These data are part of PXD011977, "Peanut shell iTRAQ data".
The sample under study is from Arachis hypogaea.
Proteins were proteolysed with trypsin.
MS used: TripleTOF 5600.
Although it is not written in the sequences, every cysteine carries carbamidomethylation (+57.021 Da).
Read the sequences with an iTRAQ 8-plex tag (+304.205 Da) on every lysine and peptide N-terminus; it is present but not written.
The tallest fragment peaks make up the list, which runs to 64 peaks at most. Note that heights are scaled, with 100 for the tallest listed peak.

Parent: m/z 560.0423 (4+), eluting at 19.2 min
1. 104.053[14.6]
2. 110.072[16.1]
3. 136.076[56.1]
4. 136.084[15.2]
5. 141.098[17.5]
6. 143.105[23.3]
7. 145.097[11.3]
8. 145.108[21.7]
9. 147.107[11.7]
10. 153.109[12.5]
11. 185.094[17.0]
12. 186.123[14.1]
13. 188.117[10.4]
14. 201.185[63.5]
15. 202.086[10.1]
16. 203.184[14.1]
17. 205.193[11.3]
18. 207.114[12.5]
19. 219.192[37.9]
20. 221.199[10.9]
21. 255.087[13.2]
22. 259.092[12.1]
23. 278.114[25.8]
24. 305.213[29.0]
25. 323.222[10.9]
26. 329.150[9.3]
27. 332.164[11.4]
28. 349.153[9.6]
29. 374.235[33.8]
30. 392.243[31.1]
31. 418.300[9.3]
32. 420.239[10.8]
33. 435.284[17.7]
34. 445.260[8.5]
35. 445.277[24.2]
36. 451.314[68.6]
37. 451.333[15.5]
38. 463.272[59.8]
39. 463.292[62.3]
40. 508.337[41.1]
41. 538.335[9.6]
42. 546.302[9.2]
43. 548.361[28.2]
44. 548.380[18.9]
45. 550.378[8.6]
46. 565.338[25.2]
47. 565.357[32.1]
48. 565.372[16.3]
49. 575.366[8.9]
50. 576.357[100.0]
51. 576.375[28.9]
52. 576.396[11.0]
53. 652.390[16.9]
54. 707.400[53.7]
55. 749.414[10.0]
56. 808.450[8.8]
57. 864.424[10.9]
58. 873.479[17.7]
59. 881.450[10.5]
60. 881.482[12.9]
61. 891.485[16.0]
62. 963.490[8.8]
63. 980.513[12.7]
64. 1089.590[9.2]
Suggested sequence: SALMTTAYNVDNSGGK 0.99
Monoisotopic mass: 2236.1619 Da | Precursor mass error: -9.7 ppm | Bond coverage: 11 of 15 | Measured neutral mass: 2236.140 Da | Residues the ladder does not order: T6-N9, D11-N12
Assignments: y1 = 451.314 | y2 = 508.337 | y3 = 565.357 | y4 = 652.390 | y6 = 881.450 | y7 = 980.513 | b1 = 392.243 | b2 = 463.272 | b3 = 576.357 | b4 = 707.400 | b5 = 808.450 | y5-NH3 = 749.414 | y6-NH3 = 864.424 | y7-NH3 = 963.490 | b6-H2O = 891.485 | a2 = 435.284 | a3 = 548.361 | M immonium = 104.053 | Y immonium = 136.076 | whole tag = 305.213